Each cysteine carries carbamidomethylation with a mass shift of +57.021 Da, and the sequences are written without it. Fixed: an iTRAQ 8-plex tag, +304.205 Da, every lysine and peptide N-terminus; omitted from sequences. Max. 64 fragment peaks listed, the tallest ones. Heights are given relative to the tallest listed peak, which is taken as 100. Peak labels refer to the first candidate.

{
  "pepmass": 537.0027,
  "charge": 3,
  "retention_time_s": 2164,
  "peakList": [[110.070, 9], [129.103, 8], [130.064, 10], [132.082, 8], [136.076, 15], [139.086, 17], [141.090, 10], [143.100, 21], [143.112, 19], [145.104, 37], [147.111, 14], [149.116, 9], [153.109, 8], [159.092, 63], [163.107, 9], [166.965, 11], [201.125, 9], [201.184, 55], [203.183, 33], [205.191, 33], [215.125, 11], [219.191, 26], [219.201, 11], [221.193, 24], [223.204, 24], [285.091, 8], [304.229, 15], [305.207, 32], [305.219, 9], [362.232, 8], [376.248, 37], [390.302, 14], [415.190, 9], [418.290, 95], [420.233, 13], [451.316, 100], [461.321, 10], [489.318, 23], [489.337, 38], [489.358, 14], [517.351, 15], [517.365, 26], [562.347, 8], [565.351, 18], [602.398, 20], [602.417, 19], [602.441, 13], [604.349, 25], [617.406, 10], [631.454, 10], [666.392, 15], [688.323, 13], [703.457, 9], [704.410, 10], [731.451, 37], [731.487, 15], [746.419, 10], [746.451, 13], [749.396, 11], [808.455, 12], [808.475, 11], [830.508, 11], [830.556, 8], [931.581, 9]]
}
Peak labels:
  451.316 y_1 +K
  565.351 y_2 +N
  418.290 b_1 +L
  517.365 b_2 +V
  390.302 a_1
  159.092 imm W
Rank 1: LVLWDINK (confidence 90%)
Modifications: only the fixed ones; Elemental formula: C62[13C]14H125N17[15N]2O18; Monoisotopic mass: 1607.9860 Da; Mass error: +0.1 ppm; Share of listed intensity explained: 25%; Cleavages seen: 4 of 7; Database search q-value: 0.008; Observed mass: 1607.986 Da

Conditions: Species sampled: Felis catus. Conditions of this sample: time: 7 days post-infection. enzyme=trypsin. Note that the instrument was TripleTOF 5600.